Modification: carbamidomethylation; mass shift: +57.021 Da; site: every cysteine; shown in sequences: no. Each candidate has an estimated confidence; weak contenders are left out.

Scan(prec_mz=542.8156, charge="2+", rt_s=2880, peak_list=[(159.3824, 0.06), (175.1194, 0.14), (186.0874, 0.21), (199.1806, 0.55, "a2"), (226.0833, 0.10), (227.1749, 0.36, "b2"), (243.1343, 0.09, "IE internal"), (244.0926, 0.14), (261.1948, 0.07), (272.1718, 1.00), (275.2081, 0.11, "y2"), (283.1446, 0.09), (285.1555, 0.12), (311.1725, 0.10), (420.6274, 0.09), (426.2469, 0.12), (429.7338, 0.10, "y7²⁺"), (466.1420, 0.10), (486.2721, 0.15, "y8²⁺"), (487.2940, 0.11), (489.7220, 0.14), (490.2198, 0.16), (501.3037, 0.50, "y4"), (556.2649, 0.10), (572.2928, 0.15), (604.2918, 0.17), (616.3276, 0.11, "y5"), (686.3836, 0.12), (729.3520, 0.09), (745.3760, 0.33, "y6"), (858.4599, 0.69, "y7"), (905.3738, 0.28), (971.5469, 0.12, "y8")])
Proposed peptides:
- LLIEDPEKK | very high
Formula: C49H85N11O16 | Matched intensity: 46% | Source protein: Aminomethyltransferase (gcvT, O67441) | Position in protein: 59-67 | Organism: Aquifex aeolicus | Precursor neutral mass: 1083.617 Da | Residues the ladder does not order: P6-E7

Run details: Organism(s): Aquifex aeolicus. Conditions of this sample: strain: VF5; material: cells; medium: SME mineral medium with H2/CO2 and thiosulfate; time: late exponential phase; extract: soluble fraction. Proteolytic enzyme: trypsin. Instrument = Q Exactive; fragmentation = HCD.